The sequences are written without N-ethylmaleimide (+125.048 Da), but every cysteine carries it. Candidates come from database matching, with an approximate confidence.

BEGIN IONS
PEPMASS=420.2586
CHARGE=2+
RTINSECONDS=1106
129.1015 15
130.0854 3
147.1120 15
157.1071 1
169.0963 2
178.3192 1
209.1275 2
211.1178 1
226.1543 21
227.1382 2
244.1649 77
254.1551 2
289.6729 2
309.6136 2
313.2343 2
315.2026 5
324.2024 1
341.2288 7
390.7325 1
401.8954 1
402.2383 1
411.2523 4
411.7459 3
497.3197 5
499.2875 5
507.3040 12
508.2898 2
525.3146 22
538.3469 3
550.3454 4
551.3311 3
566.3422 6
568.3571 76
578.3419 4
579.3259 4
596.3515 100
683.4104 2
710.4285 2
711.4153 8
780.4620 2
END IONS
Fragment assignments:
y1 +K	147.1120
y2 +P	244.1649
y3 +A	315.2026
y4 +S	402.2383
y5 +P	499.2875
y7 +AL	683.4104
b3 +RAL	341.2288
b5 +PS	525.3146
b6 +A	596.3515
y1-H2O	129.1015
y1-NH3	130.0854
y2-H2O	226.1543
y2-NH3	227.1382
b2-NH3	211.1178
b3-NH3	324.2024
b5-H2O	507.3040
b5-NH3	508.2898
b5-H2O++	254.1551
b6-H2O	578.3419
b6-NH3	579.3259
b6-H2O++	289.6729
a3	313.2343
a5	497.3197
a6	568.3571
parent-H2O++	411.2523
parent-NH3++	411.7459
int(AP)	169.0963
Possible peptides: {"RALPSAPK": 0.99}
Molecular formula: C37H66N12O10 | Precursor error: +0.2 ppm | Bond coverage: 6 of 7 | Source protein: Ketol-acid reductoisomerase, mitochondrial (FGENESH: predicted gene_1.723, A0A0K3C8D1) | Taxon: Rhodotorula toruloides | Precursor neutral mass: 838.503 Da

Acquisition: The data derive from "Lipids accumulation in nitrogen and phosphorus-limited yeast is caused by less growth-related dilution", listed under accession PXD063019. Species in the dataset: Yarrowia lipolytica and Rhodotorula toruloides. Experimental condition: strain: IFO0880; material: cells; method: label-free data-dependent acquisition, Orbitrap Fusion Lumos. Protease used: trypsin. The spectra were recorded with HCD fragmentation.